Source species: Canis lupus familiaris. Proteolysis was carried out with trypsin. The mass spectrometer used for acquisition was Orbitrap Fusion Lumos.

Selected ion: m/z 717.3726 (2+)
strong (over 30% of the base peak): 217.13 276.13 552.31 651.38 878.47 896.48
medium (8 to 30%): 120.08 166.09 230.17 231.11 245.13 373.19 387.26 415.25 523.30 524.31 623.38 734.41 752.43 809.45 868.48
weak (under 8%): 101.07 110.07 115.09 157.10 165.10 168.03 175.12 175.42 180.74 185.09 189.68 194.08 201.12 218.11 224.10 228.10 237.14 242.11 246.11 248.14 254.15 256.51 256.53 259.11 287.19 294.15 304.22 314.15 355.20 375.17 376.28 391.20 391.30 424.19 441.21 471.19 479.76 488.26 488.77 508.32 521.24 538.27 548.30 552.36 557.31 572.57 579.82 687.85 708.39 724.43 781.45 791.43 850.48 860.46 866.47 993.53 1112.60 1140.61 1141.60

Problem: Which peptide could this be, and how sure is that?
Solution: [+229.1629]-GQHVTGSPFQF
Match confidence: 0.99
Other candidates: -

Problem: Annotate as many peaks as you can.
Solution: 552.31 b3; 878.47 b7-H2O; 651.38 b4; 276.13 y2-H2O; 217.13 internal PF-CO; 896.48 b7; 415.25 b2; 809.45 b6; 524.31 a3; 868.48 a7; 245.13 internal PF; 752.43 b5; 623.38 a4; 373.19 internal PFQ; 230.17 cleaved tag; 120.08 F immonium; 387.26 a2; 734.41 b5-H2O; 166.09 y1; 294.15 y2; 993.53 b8; 791.43 b6-H2O; 287.19 b1; 538.27 y4; 101.07 Q immonium; 110.07 H immonium; 424.19 y3-NH3; 185.09 internal SP; 521.24 y4-NH3; 224.10 internal GSP-H2O; 242.11 internal GSP; 488.26 b8-H2O^2+; 441.21 y3; 237.14 internal HV; 724.43 a5; 157.10 internal SP-CO; 246.11 internal TGS; 228.10 internal TGS-H2O; 201.12 internal VT

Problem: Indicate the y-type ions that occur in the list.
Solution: y1, y2, y3 and y4.

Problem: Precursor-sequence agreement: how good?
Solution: m/z calculated: 717.3724. Resulting error: +0.3 ppm.